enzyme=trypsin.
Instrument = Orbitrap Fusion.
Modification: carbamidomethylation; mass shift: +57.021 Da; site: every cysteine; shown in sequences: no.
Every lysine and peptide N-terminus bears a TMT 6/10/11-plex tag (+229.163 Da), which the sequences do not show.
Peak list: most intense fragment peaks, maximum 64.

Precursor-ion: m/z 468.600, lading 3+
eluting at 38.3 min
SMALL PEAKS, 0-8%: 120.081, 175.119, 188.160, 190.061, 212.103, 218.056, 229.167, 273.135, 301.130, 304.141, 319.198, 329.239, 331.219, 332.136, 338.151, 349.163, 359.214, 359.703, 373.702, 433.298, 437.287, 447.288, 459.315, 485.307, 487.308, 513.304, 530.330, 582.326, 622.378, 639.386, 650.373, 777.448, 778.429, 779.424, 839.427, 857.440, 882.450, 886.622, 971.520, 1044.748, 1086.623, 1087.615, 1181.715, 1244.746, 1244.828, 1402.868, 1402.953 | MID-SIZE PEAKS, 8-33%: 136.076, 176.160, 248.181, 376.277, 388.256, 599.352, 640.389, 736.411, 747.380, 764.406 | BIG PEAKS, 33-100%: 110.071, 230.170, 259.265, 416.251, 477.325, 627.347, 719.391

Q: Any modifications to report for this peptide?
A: No, there is none to report.

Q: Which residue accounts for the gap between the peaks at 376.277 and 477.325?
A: Measured gap 101.048 versus residue mass 101.048: a match to threonine (T).

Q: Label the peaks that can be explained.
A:
- y1 +K, 376.277
- y2 +T, 477.325
- y3 +Y, 640.389
- y4 +H, 777.448
- b1 +W, 416.251
- b2 +P, 513.304
- b3 +N, 627.347
- b4 +H, 764.406
- y2-H2O, 459.315
- y3-H2O, 622.378
- y6-NH3, 971.520
- b4-NH3, 747.380
- b4-H2O++, 373.702
- a1, 388.256
- a2, 485.307
- a3, 599.352
- a4, 736.411
- int. PN, 212.103
- int. HY-CO, 273.135
- int. HY, 301.130
- int. PNH, 349.163
- H immonium, 110.071
- Y immonium, 136.076
- cleaved tag, 230.170

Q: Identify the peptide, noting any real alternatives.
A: WPNHYTK
Chance of being right: 99%

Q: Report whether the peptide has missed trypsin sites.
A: None were missed.

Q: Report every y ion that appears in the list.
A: y1, y2, y3 and y4.